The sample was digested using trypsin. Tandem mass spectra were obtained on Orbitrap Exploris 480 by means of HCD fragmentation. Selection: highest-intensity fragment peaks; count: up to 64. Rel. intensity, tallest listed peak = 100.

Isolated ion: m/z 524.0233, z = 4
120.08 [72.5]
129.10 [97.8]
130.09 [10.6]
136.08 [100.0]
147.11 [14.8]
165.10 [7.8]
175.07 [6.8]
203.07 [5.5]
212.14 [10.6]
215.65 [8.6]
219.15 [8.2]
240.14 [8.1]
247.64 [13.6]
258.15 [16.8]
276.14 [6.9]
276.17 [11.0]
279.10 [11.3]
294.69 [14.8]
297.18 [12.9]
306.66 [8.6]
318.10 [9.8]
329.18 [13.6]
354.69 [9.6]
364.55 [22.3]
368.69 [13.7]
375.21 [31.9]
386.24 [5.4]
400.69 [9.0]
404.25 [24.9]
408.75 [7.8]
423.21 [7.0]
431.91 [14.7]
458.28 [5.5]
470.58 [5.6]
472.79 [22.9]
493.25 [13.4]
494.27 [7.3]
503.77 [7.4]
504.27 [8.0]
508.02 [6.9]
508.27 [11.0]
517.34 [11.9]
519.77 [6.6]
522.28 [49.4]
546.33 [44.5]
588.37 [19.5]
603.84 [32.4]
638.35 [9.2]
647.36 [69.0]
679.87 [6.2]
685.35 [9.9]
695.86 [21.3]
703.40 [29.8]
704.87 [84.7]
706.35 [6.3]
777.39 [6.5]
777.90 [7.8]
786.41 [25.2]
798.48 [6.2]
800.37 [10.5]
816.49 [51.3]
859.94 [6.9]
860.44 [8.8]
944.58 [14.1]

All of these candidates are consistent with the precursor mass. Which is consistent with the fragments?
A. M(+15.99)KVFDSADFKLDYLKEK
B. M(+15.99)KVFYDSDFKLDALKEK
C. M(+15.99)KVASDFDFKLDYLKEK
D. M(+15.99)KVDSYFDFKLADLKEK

B fits best. A count of matched b and y ions gives 8 for A, 24 for B, 6 for C and 14 for D.

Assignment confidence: high, 99%
Interpreted peaks: 120.08 (immonium F), 129.10 (y(1)-H2O), 130.09 (y(1)-NH3), 136.08 (immonium Y), 147.11 (y(1)), 175.07 (internal DS-CO), 203.07 (internal DS), 212.14 (b(2)-CH4SO), 258.15 (y(2)-H2O), 276.14 (b(2)), 279.10 (internal YD), 294.69 (y(5)^2), 318.10 (internal DSD), 364.55 (y(9)^3), 375.21 (b(3)), 386.24 (y(3)-H2O), 400.69 (b(6)^2), 404.25 (y(3)), 408.75 (y(7)^2), 431.91 (y(11)^3), 458.28 (b(4)-CH4SO), 472.79 (y(8)^2), 504.27 (b(4)-H2O), 508.02 (parent-CH4SO^4), 508.27 (parent-CH4SO^4 iso1), 517.34 (y(4)), 519.77 (parent-NH3^4), 522.28 (b(4)), 546.33 (y(9)^2), 588.37 (y(5)), 603.84 (y(10)^2), 638.35 (y(11)-H2O^2), 647.36 (y(11)^2), 685.35 (b(5)), 695.86 (y(12)-H2O^2), 703.40 (y(6)), 704.87 (y(12)^2), 777.39 (y(13)-H2O^2), 777.90 (y(13)-NH3^2), 786.41 (y(13)^2), 798.48 (y(7)-H2O), 800.37 (b(6)), 816.49 (y(7)), 859.94 (y(14)^2), 860.44 (y(14)^2 iso1), 944.58 (y(8))